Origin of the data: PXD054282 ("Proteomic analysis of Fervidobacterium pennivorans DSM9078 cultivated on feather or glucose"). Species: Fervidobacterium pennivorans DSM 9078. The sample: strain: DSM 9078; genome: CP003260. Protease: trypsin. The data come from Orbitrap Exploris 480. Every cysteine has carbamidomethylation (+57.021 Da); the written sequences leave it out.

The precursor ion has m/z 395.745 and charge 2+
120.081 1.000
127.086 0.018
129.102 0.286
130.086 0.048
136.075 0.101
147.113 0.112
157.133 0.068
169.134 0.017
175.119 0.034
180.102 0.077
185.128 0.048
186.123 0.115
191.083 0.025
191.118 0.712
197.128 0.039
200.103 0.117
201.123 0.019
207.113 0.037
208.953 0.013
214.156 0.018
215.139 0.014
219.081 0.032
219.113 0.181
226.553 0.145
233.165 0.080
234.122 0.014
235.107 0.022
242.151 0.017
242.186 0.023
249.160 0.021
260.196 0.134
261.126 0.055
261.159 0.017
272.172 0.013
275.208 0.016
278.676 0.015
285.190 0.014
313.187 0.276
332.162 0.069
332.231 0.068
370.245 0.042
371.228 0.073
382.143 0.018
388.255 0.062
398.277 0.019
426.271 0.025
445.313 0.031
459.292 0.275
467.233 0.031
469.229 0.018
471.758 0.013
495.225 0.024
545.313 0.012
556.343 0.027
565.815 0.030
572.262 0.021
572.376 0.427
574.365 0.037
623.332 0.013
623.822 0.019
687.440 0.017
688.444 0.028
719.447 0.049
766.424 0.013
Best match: AFLAQIK
Confidence: 0.99
Calculated mass: 789.4749 Da
Share of listed intensity explained: 75%
Bonds covered: 6 of 6
Order taken from the database: none
Ion assignments:
120.081 1.000 immonium F
127.086 0.018 ?
129.102 0.286 y1-H2O
130.086 0.048 y1-NH3
136.075 0.101 ?
147.113 0.112 y1
157.133 0.068 internal-LA-CO
169.134 0.017 ?
175.119 0.034 ?
180.102 0.077 ?
185.128 0.048 internal-LA
186.123 0.115 ?
191.083 0.025 ?
191.118 0.712 a2
197.128 0.039 ?
200.103 0.117 internal-AQ
201.123 0.019 ?
207.113 0.037 ?
208.953 0.013 ?
214.156 0.018 internal-QI-CO
215.139 0.014 ?
219.081 0.032 ?
219.113 0.181 b2
226.553 0.145 ?
233.165 0.080 internal-FL-CO
234.122 0.014 ?
235.107 0.022 ?
242.151 0.017 internal-QI
242.186 0.023 y2-H2O
249.160 0.021 ?
260.196 0.134 y2
261.126 0.055 ?
261.159 0.017 internal-FL
272.172 0.013 ?
275.208 0.016 ?
278.676 0.015 ?
285.190 0.014 ?
313.187 0.276 internal-LAQ
332.162 0.069 ?
332.231 0.068 ?
370.245 0.042 y3-H2O
371.228 0.073 y3-NH3
382.143 0.018 ?
388.255 0.062 y3
398.277 0.019 ?
426.271 0.025 internal-LAQI
445.313 0.031 ?
459.292 0.275 y4
467.233 0.031 ?
469.229 0.018 ?
471.758 0.013 ?
495.225 0.024 ?
545.313 0.012 ?
556.343 0.027 ?
565.815 0.030 ?
572.262 0.021 ?
572.376 0.427 y5
574.365 0.037 ?
623.332 0.013 ?
623.822 0.019 ?
687.440 0.017 ?
688.444 0.028 ?
719.447 0.049 y6
766.424 0.013 ?
Looks chimeric with: IM(+15.99)AYIEIGKK [z=3] - b2 at 261.13; y2 at 275.21; b3 at 332.16; y3 at 332.23; y4 at 445.31; b4 at 495.23; y6 at 687.44